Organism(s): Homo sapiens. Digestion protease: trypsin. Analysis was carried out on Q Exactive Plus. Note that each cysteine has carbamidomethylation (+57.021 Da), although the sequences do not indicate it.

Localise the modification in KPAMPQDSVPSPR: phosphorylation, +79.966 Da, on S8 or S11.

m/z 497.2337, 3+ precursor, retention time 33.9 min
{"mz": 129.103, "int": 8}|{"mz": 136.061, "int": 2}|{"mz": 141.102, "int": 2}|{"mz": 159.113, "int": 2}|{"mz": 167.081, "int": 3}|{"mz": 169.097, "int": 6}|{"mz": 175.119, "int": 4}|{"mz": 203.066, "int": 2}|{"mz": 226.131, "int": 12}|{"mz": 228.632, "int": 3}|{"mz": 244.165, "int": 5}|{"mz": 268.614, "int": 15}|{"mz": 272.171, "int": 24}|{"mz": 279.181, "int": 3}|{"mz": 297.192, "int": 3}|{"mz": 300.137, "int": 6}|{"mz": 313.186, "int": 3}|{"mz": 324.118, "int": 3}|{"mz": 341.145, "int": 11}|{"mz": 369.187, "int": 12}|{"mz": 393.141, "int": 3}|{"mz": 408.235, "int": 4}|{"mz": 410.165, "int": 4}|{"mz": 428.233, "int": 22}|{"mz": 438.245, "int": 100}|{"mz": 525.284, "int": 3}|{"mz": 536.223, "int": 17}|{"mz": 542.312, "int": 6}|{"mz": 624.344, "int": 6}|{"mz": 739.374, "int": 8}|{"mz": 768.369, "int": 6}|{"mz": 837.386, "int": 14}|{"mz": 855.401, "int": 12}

The position is S11, as in KPAMPQDSVPS(ph)PR. ion(s): y4^2 at 268.614, y4 at 536.223 and b8 at 855.401 | fits: S11 | does not fit: S8.

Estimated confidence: confident, 99%
Peak identities: int(PA-28) = 141.102, int(PA) = 169.097, y1 = 175.119, int(DS) = 203.066, y4^2 = 268.614, y2 = 272.171, b3-18 = 279.181, b3 = 297.192, int(PAM) = 300.137, int(PQD) = 341.145, b4 = 428.233, y4-98 = 438.245, b5 = 525.284, y4 = 536.223, y6-98 = 624.344, y7-98 = 739.374, b7 = 768.369, b8-18 = 837.386, b8 = 855.401